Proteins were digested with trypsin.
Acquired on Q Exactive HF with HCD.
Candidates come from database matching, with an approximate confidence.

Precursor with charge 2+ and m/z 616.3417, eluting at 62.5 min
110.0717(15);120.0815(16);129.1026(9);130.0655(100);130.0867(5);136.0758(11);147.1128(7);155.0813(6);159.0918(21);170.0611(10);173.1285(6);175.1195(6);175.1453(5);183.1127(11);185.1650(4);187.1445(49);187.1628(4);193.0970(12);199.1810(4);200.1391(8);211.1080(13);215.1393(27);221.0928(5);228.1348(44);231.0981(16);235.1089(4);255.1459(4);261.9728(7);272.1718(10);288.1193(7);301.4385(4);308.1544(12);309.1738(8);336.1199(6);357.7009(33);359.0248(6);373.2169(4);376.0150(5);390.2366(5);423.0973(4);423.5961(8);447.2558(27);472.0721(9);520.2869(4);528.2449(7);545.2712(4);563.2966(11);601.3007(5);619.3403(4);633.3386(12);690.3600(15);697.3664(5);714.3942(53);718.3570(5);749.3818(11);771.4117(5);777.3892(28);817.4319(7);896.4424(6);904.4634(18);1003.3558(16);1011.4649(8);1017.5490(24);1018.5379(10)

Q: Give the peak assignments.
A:
| m/z | ion |
|---|---|
| 147.1128 | y1 +K |
| 718.3570 | y6 |
| 817.4319 | y7 +V |
| 904.4634 | y8 +S |
| 1017.5490 | y9 +L |
| 215.1393 | b2 +TL |
| 129.1026 | y1-H2O |
| 130.0867 | y1-NH3 |
| 187.1445 | a2 |

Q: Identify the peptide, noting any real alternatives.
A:
1. TLLSVDDLVEK [secure]

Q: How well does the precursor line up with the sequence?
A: Error -1.5 ppm vs. calculated m/z 616.3426.